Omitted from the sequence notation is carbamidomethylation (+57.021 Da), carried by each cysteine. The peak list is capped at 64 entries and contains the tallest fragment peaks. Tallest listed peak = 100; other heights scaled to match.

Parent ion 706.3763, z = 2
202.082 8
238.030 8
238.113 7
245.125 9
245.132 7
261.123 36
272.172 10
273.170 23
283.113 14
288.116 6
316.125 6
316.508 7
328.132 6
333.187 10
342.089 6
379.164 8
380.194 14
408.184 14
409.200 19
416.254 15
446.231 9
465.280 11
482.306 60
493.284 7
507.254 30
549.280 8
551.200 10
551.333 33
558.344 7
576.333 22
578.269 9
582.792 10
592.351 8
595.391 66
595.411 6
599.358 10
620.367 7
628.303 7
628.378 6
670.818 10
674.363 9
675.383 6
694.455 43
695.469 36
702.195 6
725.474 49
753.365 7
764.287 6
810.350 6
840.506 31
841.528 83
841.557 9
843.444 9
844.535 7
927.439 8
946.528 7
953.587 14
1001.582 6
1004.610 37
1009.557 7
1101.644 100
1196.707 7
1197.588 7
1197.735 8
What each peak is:
261.123  YP internal
272.172  y2
283.113  a2
465.280  y4-NH3
482.306  y4
551.333  y9++
595.391  y5
694.455  y6
841.528  y7
1004.610  y8
1101.644  y9
Best match: M[Oxidation]YPYFVLPLPR
Match probability: 0.99
Alternatives: none
Formula: C70H102N14O15S
Calculated mass: 1410.7370 Da
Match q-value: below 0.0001
Protein match: Protein atp11, mitochondrial (atp11, P87127)
Species: Schizosaccharomyces pombe

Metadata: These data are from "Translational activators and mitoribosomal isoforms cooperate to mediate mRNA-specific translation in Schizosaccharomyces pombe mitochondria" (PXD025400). The biological source of the sample is Schizosaccharomyces pombe 927. Sample conditions: material: mitochondria; extract: anti-cMyc immunoprecipitate. Proteins were subjected to digestion with trypsin. Data were collected on timsTOF Pro.